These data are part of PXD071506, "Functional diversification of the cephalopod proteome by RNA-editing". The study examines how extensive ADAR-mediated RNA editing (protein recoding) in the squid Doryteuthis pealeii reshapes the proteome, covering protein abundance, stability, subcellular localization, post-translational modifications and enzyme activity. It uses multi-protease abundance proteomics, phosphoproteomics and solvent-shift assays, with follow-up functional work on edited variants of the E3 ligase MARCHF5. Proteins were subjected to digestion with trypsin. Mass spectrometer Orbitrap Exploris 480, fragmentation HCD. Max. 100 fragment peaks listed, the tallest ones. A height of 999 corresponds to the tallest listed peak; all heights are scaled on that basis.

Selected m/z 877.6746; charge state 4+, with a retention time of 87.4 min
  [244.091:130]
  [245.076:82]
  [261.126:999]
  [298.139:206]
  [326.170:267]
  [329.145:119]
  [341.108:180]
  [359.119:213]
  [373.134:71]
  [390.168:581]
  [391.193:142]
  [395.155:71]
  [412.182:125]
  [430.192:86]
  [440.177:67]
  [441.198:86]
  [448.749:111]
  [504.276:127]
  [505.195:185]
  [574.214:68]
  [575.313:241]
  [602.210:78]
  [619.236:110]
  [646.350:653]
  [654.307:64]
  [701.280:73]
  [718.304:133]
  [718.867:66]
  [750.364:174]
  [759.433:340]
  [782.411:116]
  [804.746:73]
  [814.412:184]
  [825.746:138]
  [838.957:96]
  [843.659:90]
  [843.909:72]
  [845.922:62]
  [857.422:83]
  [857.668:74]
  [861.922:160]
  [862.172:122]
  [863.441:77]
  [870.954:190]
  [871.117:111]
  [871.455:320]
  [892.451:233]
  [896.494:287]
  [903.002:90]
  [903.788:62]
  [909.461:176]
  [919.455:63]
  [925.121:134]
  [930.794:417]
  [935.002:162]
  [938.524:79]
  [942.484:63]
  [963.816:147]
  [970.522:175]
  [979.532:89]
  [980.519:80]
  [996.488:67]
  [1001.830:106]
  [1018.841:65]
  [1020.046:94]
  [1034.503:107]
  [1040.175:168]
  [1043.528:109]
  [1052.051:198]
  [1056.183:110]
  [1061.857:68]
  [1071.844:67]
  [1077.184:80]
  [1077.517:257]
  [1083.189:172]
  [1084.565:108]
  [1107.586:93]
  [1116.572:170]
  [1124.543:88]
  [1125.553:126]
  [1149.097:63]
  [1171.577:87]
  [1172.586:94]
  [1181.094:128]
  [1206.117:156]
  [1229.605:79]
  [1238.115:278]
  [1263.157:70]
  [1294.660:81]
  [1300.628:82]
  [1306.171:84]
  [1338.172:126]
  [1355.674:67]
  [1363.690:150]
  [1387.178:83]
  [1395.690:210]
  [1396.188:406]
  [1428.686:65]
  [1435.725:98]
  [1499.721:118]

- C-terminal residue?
  That is arginine (R).

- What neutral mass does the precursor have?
  3506.669 Da; that is (m/z − 1.00728) times 4.

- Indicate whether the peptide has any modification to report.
  Yes, this peptide carries oxidation on M1 and oxidation on M22.

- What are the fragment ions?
  y3 at 391.193, y4 at 504.276, y5 at 575.313, y6 at 646.350, y7 at 759.433, y8 at 896.494, y8++ at 448.749, y9 at 1043.528, y10 at 1171.577, y11 at 1300.628, y12 at 1428.686, y13 at 1499.721, y13++ at 750.364, y14++ at 814.412, y15++ at 870.954, y16++ at 935.002, y17++ at 970.522, y18++ at 1052.051, y19++ at 1116.572, y20++ at 1181.094, y21++ at 1238.115, y21+++ at 825.746, y22++ at 1294.660, y22+++ at 863.441, y23++ at 1338.172, y23+++ at 892.451, y24++ at 1395.690, y24+++ at 930.794, y25+++ at 963.816, y26+++ at 1001.830, y27+++ at 1040.175, y28+++ at 1083.189, b2 at 261.126, b3 at 390.168, b4 at 505.195, b5 at 619.236, b6 at 718.304, y9-CH4SO at 979.532, y10-CH4SO at 1107.586, y13-CH4SO at 1435.725, y14-CH4SO++ at 782.411, y15-CH4SO++ at 838.957, y16-CH4SO++ at 903.002, y17-CH4SO++ at 938.524, y18-CH4SO++ at 1020.046, y20-CH4SO++ at 1149.097, y20-NH3++ at 1172.586, y21-CH4SO++ at 1206.117, y21-NH3++ at 1229.605, y23-CH4SO++ at 1306.171, y24-CH4SO++ at 1363.690, y24-NH3++ at 1387.178, b3-CH4SO at 326.170, b4-CH4SO at 441.198, b5-NH3 at 602.210, b6-CH4SO at 654.307, b6-NH3 at 701.280, NE internal at 244.091, ED internal at 245.076, DNV internal at 329.145, EDN-H2O internal at 341.108, EDN internal at 359.119, NEE internal at 373.134, DSLN internal at 430.192, y15++ M+1 at 871.455, y24++ M+1 at 1396.188

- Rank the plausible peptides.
    M[+15.9949]LEDNVDSLNEEYAKLKAQEQM[+15.9949]HLAALSER | high